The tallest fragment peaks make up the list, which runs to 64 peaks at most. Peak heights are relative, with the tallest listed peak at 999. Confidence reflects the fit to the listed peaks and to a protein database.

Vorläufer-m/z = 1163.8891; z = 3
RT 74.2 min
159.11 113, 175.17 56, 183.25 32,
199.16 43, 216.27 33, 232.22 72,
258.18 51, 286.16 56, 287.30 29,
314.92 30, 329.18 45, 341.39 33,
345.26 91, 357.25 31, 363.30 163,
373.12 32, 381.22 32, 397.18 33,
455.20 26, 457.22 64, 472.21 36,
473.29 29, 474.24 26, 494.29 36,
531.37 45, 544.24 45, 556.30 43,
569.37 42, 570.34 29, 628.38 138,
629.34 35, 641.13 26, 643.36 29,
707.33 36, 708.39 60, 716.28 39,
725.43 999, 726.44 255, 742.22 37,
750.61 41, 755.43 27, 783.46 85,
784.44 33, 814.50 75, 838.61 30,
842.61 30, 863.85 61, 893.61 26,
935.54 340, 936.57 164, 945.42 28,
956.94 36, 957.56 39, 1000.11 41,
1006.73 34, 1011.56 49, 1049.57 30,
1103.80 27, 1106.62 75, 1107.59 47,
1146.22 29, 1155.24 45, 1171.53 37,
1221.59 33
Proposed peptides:
1. IINTQGRPMC(+57.02)PDDEVWVADADGNPLPPGEIGR (99%)
Molecular formula: C149H233N43O50S2 | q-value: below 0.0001 | Residues whose order the peaks leave open: I1-N3, T4-R7, P8-M9, P11-W16, V17-D21, G28-E29
Assigned peaks:
725.43 → y7
935.54 → y9
726.44 → y7 iso1
936.57 → y9 iso1
363.30 → y7++
628.38 → y6
159.11 → imm. W
345.26 → y3
783.46 → b7
1106.62 → y11
232.22 → y2
708.39 → y7-NH3
175.17 → y1
1011.56 → b9
1107.59 → y11 iso1
531.37 → y5
199.16 → a2
1171.53 → b10
956.94 → b16++
629.34 → y6 iso1
784.44 → b7 iso1
341.39 → b3
1049.57 → y10
838.61 → y8

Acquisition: Sample from Salmonella phage SPN3US. Experimental condition: material: cells; medium: M9CA medium with glucose. Protease used: trypsin. Acquisition was done on Orbitrap Fusion Lumos. Expect fragment mass errors of up to 0.5 m/z.